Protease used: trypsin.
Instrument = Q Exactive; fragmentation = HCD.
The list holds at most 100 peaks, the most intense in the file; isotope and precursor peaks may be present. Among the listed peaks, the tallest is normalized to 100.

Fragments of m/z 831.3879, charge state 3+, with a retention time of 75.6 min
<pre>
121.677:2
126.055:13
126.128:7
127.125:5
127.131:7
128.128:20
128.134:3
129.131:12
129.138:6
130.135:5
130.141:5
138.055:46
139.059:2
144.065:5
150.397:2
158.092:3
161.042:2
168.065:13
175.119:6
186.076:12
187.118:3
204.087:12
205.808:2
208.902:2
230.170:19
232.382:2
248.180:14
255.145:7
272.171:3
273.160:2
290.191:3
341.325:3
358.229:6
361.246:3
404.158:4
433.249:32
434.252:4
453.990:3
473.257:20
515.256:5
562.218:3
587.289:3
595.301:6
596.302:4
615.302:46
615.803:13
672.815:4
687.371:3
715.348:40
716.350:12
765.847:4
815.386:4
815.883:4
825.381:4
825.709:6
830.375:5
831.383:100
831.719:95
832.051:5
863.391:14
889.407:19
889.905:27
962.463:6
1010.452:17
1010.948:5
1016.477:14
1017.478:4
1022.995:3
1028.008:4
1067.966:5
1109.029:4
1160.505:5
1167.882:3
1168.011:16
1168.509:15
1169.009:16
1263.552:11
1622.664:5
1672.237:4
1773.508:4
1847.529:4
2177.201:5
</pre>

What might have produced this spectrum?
{"[TMT6plex]-QDSSSEVGEN[Deamidated]GRSVDQGGGGSPR": 0.99}

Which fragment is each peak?
126.128 reporter | 127.125 reporter | 127.131 reporter | 128.128 reporter | 128.134 reporter | 129.131 reporter | 129.138 reporter | 130.135 reporter | 130.141 reporter | 158.092 y1-NH3 | 175.119 y1 | 230.170 cleaved tag | 255.145 y2-NH3 | 272.171 y2 | 358.229 b1 | 473.257 b2 | 587.289 y7 | 615.302 y13++ | 615.803 y13++ iso1 | 672.815 y14++ | 715.348 y8 | 716.350 y8 iso1 | 765.847 y16++ | 815.386 y17++ | 815.883 y17++ iso1 | 825.381 parent-H2O+++ | 825.709 parent-H2O+++ iso1 | 831.383 parent+++ | 831.719 parent+++ iso1 | 832.051 parent+++ iso2 | 863.391 b6 | 889.407 b15++ | 889.905 b15++ iso1 | 962.463 b7 | 1010.452 b18++ | 1010.948 b18++ iso1 | 1016.477 y11 | 1017.478 y11 iso1 | 1067.966 y22++ | 1263.552 b10

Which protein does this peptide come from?
Ubiquitin carboxyl-terminal hydrolase 24 (USP24, Q9UPU5), residues 1923 to 1945.

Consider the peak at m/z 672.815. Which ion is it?
The ion at m/z 672.815 is y14++, corresponding to the last 14 residues (NGRSVDQGGGGSPR), charge 2+.

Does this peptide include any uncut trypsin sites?
Missed after R12; count 1.

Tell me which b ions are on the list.
b1, b2, b6, b7, b10, b15 and b18.